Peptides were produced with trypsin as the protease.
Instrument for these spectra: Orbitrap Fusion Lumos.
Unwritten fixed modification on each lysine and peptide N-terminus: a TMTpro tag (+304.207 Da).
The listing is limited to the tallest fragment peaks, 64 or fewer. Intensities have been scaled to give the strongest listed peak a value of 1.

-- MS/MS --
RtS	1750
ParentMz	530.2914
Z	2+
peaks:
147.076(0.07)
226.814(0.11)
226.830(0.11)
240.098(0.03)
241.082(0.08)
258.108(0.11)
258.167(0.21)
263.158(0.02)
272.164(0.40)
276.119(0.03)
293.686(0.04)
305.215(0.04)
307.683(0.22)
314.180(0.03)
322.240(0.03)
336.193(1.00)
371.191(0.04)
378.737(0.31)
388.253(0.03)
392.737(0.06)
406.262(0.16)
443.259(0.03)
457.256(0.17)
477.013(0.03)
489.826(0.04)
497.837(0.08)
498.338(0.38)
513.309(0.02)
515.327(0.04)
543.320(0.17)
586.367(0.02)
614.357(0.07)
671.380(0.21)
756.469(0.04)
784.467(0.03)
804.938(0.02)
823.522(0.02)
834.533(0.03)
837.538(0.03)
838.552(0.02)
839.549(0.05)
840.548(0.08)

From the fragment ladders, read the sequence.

The precursor at m/z 530.2914, charge 2+, has a neutral mass of 1058.568 Da.

The b series goes from the N-terminus, and its starting value is a proton (1.007):
b1 406.262: +405.255 = T with the terminal +304.21
b2 543.320: +137.058 = H
b3 614.357: +71.037 = A
b4 671.380: +57.023 = G
b5 784.467: +113.087 = L/I
Remainder from the last b ion to MH+ minus water: 257.10 = possibly A + W, or E + Q

The steps fix THAGL[257.10], where a mass stands for residues that they leave open. Each L may be isoleucine.

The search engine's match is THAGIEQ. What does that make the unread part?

- EQ: calculated 257.101, observed 257.10
Peptide mass: 1058.568 Da (calculated).

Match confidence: firm, 99%
Marked peaks: 147.076 -> y1, 258.108 -> y2-H2O, 276.119 -> y2, 305.215 -> tag ion, 336.193 -> b4^2+, 371.191 -> y3-H2O, 392.737 -> b5^2+, 406.262 -> b1, 457.256 -> b6^2+, 515.327 -> a2, 543.320 -> b2, 586.367 -> a3, 614.357 -> b3, 671.380 -> b4, 756.469 -> a5, 784.467 -> b5